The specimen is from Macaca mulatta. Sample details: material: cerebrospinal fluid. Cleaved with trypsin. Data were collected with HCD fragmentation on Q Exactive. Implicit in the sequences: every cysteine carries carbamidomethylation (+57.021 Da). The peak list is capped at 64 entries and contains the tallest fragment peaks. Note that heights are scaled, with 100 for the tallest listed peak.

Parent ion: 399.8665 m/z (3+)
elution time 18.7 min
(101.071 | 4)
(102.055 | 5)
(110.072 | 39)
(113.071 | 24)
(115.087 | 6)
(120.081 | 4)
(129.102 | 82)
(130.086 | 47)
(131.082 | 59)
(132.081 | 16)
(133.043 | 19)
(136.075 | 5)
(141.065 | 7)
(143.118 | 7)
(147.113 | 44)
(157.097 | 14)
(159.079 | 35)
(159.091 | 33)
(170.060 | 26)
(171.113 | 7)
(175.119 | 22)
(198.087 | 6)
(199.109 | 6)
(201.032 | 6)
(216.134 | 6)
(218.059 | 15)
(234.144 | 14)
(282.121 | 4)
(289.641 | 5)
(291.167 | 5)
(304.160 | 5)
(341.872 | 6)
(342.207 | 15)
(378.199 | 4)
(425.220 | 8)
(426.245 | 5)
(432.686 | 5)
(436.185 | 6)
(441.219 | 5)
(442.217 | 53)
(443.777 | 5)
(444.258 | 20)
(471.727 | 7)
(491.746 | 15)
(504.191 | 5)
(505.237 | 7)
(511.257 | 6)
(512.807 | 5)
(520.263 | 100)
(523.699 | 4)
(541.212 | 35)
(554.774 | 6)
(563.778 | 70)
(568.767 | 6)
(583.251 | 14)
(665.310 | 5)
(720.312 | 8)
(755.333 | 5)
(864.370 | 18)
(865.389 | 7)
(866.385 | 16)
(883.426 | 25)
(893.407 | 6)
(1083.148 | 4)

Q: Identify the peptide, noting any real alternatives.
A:
1) ASGVSDRFSGSK (high)

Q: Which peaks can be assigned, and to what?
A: 120.081 imm F, 129.102 y1-H2O, 130.086 y1-NH3, 131.082 a2, 141.065 b2-H2O, 147.113 y1, 157.097 int. GV, 159.079 b2, 198.087 b3-H2O, 216.134 y2-H2O, 234.144 y2, 291.167 y3, 378.199 y4, 442.217 y8 2+, 491.746 y9 2+, 511.257 y10-H2O 2+, 520.263 y10 2+, 554.774 y11-H2O 2+, 563.778 y11 2+, 883.426 y8

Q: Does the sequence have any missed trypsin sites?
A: 1 found, after R7.

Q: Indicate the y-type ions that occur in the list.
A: y1, y2, y3, y4, y8, y9, y10 and y11.

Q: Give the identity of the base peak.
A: m/z: 520.263 | Ion: y10 2+ | Description: the last 10 residues (GVSDRFSGSK), charge 2+

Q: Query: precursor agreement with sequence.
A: m/z (calc) = 399.8668; error = -0.7 ppm.